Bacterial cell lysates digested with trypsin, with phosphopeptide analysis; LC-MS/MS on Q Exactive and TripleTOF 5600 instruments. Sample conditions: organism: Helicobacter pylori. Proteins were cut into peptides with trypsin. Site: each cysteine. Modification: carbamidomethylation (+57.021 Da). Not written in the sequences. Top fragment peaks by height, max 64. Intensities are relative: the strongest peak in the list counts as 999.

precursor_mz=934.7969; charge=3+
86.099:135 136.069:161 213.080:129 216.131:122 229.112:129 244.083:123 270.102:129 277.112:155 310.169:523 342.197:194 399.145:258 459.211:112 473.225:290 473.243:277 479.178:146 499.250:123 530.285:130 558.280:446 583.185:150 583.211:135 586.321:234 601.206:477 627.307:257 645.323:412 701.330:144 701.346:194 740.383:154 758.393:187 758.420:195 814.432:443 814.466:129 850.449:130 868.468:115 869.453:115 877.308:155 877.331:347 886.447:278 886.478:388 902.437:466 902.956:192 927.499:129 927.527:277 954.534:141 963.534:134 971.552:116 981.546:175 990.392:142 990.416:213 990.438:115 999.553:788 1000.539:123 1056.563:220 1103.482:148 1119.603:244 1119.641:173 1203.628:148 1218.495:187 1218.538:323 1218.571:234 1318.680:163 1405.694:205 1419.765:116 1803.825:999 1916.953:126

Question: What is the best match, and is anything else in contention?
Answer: SKGDAVSIQLPN(deam)GESDFEILDIYYK (confidence 95%)

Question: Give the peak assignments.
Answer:
473.243: y3
586.321: y4
701.346: y5
814.432: y6
927.527: y7
1056.563: y8
1203.628: y9
1318.680: y10
1405.694: y11
1803.825: y15
902.437: y15++
1916.953: y16
216.131: b2
459.211: b5
558.280: b6
645.323: b7
758.393: b8
886.478: b9
999.553: b10
627.307: b7-H2O
740.383: b8-H2O
868.468: b9-H2O
869.453: b9-NH3
981.546: b10-H2O
971.552: a10
479.178: int ESDF
601.206: int PN(deam)GESD
86.099: imm L/I

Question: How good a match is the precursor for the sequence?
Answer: The computed m/z is 934.7955; the error is therefore +1.5 ppm.

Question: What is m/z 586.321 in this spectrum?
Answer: Identity of m/z 586.321: y4 - the last 4 residues (IYYK), charge 1+.

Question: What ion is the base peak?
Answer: The peak at m/z 1803.825 belongs to y15, i.e. the last 15 residues (PNGESDFEILDIYYK), charge 1+.

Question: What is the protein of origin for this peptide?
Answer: Transcription elongation factor GreA (greA, P64275, Helicobacter pylori), residues 133 to 157.